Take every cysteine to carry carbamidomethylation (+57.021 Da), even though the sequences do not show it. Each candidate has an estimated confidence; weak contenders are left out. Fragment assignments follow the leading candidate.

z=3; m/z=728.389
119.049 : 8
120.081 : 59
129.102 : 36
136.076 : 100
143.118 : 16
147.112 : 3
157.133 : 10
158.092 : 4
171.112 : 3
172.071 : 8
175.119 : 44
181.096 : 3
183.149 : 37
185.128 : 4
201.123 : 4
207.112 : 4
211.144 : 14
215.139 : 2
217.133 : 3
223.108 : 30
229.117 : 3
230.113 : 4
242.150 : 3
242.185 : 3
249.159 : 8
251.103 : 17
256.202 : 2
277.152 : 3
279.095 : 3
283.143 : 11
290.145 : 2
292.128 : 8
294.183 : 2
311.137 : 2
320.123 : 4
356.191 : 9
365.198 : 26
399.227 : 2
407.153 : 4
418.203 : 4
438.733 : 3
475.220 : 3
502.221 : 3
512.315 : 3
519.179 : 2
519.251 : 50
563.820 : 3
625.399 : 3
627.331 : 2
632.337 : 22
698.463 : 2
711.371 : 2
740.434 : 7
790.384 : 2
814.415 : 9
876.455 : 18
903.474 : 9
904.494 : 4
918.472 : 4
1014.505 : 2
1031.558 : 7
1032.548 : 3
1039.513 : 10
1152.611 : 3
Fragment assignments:
175.12 → y(1) +R
290.15 → y(2) +D
418.20 → y(3) +Q
519.25 → y(4) +T
632.34 → y(5) +I
365.20 → y(6)++ +P
876.46 → y(7) +F
438.73 → y(7)++
1039.51 → y(8) +Y
1152.61 → y(9) +L
242.19 → b(2) +IK
512.32 → b(5) +VNG
625.40 → b(6) +I
740.43 → b(7) +D
1031.56 → b(9) +YQ
158.09 → y(1)-NH3
502.22 → y(4)-NH3
711.37 → y(6)-H2O
356.19 → y(6)-H2O++
563.82 → b(10)-H2O++
143.12 → GI-CO internal
171.11 → GI internal
172.07 → NG internal
183.15 → PI-CO internal
201.12 → ID-CO internal
211.14 → PI internal
215.14 → IT internal
229.12 → ID internal
230.11 → TQ internal
242.15 → QL internal
251.10 → DY-CO internal
279.10 → DY internal
283.14 → YF-CO internal
292.13 → YQ internal
311.14 → YF internal
407.15 → DYQ internal
120.08 → immonium F
136.08 → immonium Y
Leading candidate: IKVNGIDYQLYFPITQDR
Confidence: very strong
Monoisotopic mass: 2182.1423 Da
Bond coverage: 13 of 17
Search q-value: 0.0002
Order not shown by the fragments: I1-K2, V3-G5, Y8-Q9

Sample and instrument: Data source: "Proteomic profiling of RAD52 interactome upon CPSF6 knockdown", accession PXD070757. Material from Homo sapiens was analysed. Sample details: strain: HEK293T; material: cells; treatment: RAD52-FLAG bait; extract: anti-FLAG immunoprecipitation. The digestion used trypsin. MS instrument: Q Exactive | fragmentation: HCD.